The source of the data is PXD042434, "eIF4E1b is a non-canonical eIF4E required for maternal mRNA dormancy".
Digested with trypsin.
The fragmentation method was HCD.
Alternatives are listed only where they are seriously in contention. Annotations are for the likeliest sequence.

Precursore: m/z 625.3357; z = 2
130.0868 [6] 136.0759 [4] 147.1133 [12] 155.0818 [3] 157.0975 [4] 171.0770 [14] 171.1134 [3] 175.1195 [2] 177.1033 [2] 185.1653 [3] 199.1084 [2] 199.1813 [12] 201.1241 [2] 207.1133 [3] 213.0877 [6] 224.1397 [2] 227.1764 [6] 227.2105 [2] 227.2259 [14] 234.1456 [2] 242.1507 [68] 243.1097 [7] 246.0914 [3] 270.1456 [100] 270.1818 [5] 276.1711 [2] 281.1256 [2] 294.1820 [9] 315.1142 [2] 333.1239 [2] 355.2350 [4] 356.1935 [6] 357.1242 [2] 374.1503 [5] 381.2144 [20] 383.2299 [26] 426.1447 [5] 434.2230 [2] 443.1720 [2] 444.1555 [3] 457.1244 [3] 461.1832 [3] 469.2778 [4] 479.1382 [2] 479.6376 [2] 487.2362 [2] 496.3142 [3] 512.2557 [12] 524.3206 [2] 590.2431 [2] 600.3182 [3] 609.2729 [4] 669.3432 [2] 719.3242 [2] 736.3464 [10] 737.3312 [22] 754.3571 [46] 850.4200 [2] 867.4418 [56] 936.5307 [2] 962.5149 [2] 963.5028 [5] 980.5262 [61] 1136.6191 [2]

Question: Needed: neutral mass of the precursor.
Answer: With 1.00728 as the proton mass, (m/z − 1.00728) × 2 = 1248.657 Da.

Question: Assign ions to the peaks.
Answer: 147.1133 is y1 | 294.1820 is y2 | 381.2144 is y3 | 512.2557 is y4 | 754.3571 is y6 | 867.4418 is y7 | 434.2230 is y7^2+ | 980.5262 is y8 | 1136.6191 is y10 | 171.0770 is b2 | 270.1456 is b3 | 383.2299 is b4 | 496.3142 is b5 | 130.0868 is y1-17 | 276.1711 is y2-18 | 609.2729 is y5-17 | 736.3464 is y6-18 | 737.3312 is y6-17 | 850.4200 is y7-17 | 962.5149 is y8-18 | 963.5028 is y8-17 | 242.1507 is a3 | 355.2350 is a4 | 157.0975 is int. GV | 199.1813 is int. LI-28 | 227.1764 is int. LI | 243.1097 is int. QN | 246.0914 is int. NM | 270.1818 is int. GVL | 315.1142 is int. NMS-18 | 333.1239 is int. NMS | 356.1935 is int. IQN | 374.1503 is int. QNM | 461.1832 is int. QNMS | 469.2778 is int. LIQN | 487.2362 is int. IQNM

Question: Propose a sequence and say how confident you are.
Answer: (+42.01)-AGVLIQNMSFK - 99%